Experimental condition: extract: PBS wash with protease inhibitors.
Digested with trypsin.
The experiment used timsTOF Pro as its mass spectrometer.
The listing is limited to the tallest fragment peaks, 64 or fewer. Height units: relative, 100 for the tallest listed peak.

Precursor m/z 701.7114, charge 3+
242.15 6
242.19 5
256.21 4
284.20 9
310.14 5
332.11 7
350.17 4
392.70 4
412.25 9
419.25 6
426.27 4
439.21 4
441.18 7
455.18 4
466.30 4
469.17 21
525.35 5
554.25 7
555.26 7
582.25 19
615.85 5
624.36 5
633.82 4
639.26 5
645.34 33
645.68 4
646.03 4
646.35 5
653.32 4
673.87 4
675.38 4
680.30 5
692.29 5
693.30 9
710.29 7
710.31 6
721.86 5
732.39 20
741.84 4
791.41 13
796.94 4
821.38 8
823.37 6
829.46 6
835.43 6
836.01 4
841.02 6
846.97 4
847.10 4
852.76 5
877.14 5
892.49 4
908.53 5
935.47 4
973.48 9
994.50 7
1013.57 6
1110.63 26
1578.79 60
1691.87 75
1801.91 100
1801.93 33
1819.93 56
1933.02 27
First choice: VAIQLN[+0.9840]DTHPALAIPELMR
Posterior probability: 0.98
PTMs: deamidation on N6 | Precursor mass error: -3.3 ppm | Share of listed intensity explained: 55% | Observed mass: 2102.112 Da | Stretches of unproven order: V1-A2, D7-T8, A11-L12, A13-I14, P15-E16, L17-R19
Ion assignments:
242.15 6 n/a
242.19 5 n/a
256.21 4 a3
284.20 9 b3
310.14 5 n/a
332.11 7 N[+0.9840]DT internal
350.17 4 n/a
392.70 4 n/a
412.25 9 b4
419.25 6 y3
426.27 4 AIQL internal
439.21 4 n/a
441.18 7 n/a
455.18 4 n/a
466.30 4 PALAI internal
469.17 21 N[+0.9840]DTH internal
525.35 5 b5
554.25 7 n/a
555.26 7 n/a
582.25 19 n/a
615.85 5 n/a
624.36 5 y11^2
633.82 4 n/a
639.26 5 n/a
645.34 33 y5
645.68 4 n/a
646.03 4 n/a
646.35 5 n/a
653.32 4 n/a
673.87 4 n/a
675.38 4 n/a
680.30 5 n/a
692.29 5 n/a
693.30 9 n/a
710.29 7 n/a
710.31 6 n/a
721.86 5 n/a
732.39 20 y13^2
741.84 4 n/a
791.41 13 n/a
796.94 4 n/a
821.38 8 n/a
823.37 6 n/a
829.46 6 y7
835.43 6 n/a
836.01 4 n/a
841.02 6 n/a
846.97 4 n/a
847.10 4 n/a
852.76 5 n/a
877.14 5 n/a
892.49 4 n/a
908.53 5 n/a
935.47 4 n/a
973.48 9 n/a
994.50 7 n/a
1013.57 6 y9
1110.63 26 y10
1578.79 60 y14
1691.87 75 y15
1801.91 100 n/a
1801.93 33 y16-18
1819.93 56 y16
1933.02 27 y17